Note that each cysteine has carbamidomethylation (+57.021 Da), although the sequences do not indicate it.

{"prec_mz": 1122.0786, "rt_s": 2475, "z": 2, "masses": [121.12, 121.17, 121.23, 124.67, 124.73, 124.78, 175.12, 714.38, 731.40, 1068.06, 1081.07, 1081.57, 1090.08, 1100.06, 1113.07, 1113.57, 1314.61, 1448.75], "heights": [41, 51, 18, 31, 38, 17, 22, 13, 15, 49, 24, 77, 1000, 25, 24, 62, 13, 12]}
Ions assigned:
175.12: y1 +R
731.40: y7
714.38: y7-NH3
1448.75: y14-H2O
1090.08: prec-CH4SO++
1113.07: prec-H2O++
1113.57: prec-NH3++
Assignment: RM(ox)VWSTYSATVLTPGTTVTR 0.60; something unlisted 0.40

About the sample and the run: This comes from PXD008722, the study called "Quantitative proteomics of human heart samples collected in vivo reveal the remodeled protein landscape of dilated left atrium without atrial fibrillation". The sample was obtained from Homo sapiens. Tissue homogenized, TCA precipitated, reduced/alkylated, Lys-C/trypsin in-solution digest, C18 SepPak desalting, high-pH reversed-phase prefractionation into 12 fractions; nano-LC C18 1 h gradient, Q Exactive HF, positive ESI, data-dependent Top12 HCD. Recorded for this sample: material: right atrium biopsy; clinical group: mitral valve regurgitation; fraction: 6. The peptides come from proteins digested with trypsin. Fragment ions were generated by HCD.